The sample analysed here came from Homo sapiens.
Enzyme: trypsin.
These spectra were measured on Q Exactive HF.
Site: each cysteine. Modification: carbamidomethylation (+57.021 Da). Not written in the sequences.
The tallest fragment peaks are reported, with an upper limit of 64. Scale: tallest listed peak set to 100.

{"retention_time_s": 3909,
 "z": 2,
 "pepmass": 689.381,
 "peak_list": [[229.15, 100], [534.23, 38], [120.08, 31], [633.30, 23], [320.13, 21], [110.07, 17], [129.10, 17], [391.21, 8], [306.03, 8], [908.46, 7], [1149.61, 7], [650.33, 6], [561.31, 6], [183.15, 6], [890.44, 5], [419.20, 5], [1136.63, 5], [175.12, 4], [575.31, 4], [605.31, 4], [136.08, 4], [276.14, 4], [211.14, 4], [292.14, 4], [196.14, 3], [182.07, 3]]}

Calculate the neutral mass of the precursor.
1376.747 Da, from (m/z − 1.00728) × 2.

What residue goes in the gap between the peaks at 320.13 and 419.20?
The spacing of 99.07 matches valine (V), whose residue mass is 99.07.

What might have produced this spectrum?
(pyro)-QAHVDVKFQLPI
Reliability: secure

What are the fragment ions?
m/z 110.07: H immonium
m/z 120.08: F immonium
m/z 211.14: y2-H2O
m/z 229.15: y2
m/z 292.14: a3
m/z 320.13: b3
m/z 391.21: a4
m/z 419.20: b4
m/z 534.23: b5
m/z 575.31: b10++
m/z 605.31: a6
m/z 633.30: b6
m/z 890.44: b8-H2O
m/z 908.46: b8
m/z 1149.61: b10